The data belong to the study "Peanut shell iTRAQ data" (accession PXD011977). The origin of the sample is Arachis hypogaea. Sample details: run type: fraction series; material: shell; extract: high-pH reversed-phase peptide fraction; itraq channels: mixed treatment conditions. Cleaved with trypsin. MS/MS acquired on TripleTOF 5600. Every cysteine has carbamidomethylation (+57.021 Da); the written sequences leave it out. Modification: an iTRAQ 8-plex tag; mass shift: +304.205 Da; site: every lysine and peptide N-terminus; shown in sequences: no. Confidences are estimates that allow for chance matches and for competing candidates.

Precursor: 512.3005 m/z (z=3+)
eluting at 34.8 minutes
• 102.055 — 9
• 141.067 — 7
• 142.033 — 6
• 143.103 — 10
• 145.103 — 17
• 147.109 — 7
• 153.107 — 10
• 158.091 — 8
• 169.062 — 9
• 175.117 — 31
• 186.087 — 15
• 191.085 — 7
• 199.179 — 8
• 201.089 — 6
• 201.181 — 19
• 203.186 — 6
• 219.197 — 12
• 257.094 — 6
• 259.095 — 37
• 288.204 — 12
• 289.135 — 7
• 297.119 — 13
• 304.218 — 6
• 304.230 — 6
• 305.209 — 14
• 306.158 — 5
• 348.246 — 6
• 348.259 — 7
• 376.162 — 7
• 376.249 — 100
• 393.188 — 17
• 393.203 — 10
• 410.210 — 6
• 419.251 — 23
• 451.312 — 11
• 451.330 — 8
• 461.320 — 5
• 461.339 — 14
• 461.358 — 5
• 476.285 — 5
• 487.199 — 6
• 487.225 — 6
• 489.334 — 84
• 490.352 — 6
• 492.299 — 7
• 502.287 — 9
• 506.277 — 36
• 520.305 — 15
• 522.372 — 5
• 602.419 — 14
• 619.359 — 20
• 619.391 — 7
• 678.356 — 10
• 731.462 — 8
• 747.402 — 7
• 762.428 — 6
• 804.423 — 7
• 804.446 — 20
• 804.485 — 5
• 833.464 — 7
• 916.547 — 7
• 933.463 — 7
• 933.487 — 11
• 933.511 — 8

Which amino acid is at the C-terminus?
Arginine (R).

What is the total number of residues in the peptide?
Length: 11 residues.

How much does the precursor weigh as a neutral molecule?
1533.880 Da, from (m/z − 1.00728) × 3.

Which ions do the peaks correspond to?
175.117 y1; 306.158 y2; 393.188 y3; 506.277 y4; 619.359 y5; 804.446 y7; 933.487 y8; 376.249 b1; 489.334 b2; 602.419 b3; 731.462 b4; 916.547 b6; 158.091 y1-NH3; 289.135 y2-NH3; 376.162 y3-NH3; 348.259 a1; 461.339 a2; 186.087 int GQ; 102.055 imm. E

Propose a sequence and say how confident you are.
ALIEGQLLSMR - 99%

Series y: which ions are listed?
y1, y2, y3, y4, y5, y7 and y8.

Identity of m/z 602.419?
The peak at m/z 602.419 is b3: the first 3 residues (ALI), charge 1+.